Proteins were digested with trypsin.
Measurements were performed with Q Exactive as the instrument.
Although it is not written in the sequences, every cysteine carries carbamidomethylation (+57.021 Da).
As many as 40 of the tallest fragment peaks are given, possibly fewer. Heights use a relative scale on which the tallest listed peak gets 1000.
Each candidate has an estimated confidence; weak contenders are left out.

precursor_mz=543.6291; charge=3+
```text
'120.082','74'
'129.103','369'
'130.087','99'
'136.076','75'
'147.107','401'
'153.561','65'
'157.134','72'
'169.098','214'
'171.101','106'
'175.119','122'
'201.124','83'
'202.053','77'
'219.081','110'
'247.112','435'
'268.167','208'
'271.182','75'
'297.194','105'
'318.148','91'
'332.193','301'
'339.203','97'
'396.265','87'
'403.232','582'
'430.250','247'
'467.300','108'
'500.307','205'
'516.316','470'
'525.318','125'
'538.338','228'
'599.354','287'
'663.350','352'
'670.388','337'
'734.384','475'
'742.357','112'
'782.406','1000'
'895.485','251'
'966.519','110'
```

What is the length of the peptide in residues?
Length: 16 residues.

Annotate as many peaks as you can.
332.193 is y3, 403.232 is y4, 516.316 is y5, 663.350 is y6, 734.384 is y7, 297.194 is b3, 396.265 is b4, 467.300 is b5, 538.338 is b6, 782.406 is b8, 895.485 is b9, 966.519 is b10, 129.103 is y1-H2O, 130.087 is y1-NH3, 599.354 is y6-CH4SO, 670.388 is y7-CH4SO, 169.098 is internal PA, 219.081 is internal AM[Oxidation], 268.167 is internal PAV, 339.203 is internal PAVA

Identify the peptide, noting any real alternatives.
KPAVAAEDLAM[Oxidation]IAGQK (99%)

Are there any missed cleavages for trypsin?
No, none.

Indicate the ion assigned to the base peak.
At m/z 782.406 the ion is b8, which denotes the first 8 residues (KPAVAAED), charge 1+.

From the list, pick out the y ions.
y3, y4, y5, y6 and y7.

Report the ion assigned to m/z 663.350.
m/z 663.350 is due to y6, that is, the last 6 residues (MIAGQK), charge 1+.